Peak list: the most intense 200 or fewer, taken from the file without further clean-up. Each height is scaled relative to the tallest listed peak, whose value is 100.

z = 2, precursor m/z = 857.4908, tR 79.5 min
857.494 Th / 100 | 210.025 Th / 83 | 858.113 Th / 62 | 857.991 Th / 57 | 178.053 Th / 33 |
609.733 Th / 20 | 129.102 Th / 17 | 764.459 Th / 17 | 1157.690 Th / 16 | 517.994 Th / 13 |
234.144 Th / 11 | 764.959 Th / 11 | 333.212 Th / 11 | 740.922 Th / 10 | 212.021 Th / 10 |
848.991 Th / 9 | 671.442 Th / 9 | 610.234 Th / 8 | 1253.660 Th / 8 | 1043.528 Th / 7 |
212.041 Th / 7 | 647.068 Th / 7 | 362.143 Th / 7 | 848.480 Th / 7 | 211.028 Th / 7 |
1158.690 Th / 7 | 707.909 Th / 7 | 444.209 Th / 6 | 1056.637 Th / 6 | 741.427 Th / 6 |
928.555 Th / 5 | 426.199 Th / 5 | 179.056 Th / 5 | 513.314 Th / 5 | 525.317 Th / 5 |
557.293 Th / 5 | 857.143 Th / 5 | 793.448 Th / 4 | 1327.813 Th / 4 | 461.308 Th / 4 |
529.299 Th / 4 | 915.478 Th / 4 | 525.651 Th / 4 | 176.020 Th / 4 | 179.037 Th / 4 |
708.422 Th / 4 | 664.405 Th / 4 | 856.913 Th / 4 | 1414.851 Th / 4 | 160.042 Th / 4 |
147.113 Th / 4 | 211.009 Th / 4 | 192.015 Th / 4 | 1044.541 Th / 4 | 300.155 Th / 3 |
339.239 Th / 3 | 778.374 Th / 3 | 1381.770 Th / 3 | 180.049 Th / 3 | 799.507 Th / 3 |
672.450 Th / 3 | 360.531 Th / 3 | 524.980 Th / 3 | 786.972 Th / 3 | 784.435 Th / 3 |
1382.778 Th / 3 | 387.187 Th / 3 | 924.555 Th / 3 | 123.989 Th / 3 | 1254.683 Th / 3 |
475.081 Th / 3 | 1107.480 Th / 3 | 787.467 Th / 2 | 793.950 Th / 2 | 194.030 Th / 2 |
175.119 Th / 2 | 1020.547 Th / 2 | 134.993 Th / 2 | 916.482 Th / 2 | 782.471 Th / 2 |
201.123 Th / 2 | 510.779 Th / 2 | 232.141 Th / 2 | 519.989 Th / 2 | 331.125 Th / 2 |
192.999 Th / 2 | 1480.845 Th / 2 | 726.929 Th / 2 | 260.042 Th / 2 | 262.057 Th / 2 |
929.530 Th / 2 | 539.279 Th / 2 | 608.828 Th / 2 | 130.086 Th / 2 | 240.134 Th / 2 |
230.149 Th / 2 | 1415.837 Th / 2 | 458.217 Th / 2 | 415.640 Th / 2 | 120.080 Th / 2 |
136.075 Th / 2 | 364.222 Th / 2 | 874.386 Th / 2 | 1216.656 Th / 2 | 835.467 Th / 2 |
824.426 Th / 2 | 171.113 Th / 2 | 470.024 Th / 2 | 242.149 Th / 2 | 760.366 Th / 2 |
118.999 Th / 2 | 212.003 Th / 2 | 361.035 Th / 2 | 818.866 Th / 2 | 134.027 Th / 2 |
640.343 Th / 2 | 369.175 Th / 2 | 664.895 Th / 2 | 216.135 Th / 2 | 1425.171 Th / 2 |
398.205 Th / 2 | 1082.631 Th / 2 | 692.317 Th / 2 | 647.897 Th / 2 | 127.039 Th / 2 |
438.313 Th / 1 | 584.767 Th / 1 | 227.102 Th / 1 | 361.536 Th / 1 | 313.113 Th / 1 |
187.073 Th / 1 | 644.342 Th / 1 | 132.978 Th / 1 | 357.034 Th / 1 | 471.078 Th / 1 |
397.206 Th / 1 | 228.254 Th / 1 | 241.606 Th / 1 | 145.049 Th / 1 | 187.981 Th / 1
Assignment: ADLSGITKEQPLKVSK - firm, 99%
Modifications: none
Explained intensity: 48%
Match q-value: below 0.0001
Source protein: Alpha-1-antiproteinase (SERPINA1, P34955)
Residues: 338-353
Organism: Bos taurus
Residues whose order the peaks leave open: A1-D2, P11-L12
Assigned peaks: y1-H2O (129.10); y1-NH3 (130.09); y1 (147.11); b2 (187.07); y2-H2O (216.14); y2 (234.14); b3 (300.16); y3 (333.21); int(PLK) (339.24); b4-H2O (369.18); b4 (387.19); b5-H2O (426.20); b5 (444.21); y4 (461.31); a6 (529.30); b6-H2O (539.28); b6 (557.29); y12++ (664.41); y6 (671.44); y6 13C (672.45); y13++ (707.91); b14++ (740.92); b14++ 13C (741.43); y14++ (764.46); y14++ 13C (764.96); y7-NH3 (782.47); b15++ (784.44); y7 (799.51); precursor-H2O++ (848.48); precursor-NH3++ (848.99); precursor++ (857.49); precursor++ 13C (857.99); b9 (915.48); b9 13C (916.48); y8 (928.56); b10 (1043.53); b10 13C (1044.54); y9 (1056.64); y10 (1157.69); y10 13C (1158.69); b12 (1253.66); y12 (1327.81); b13 (1381.77); b13 13C (1382.78); y13 (1414.85); b14 (1480.85)

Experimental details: The study's record names Homo sapiens and Mus musculus. Digestion protease: trypsin. Which instrument? Q Exactive.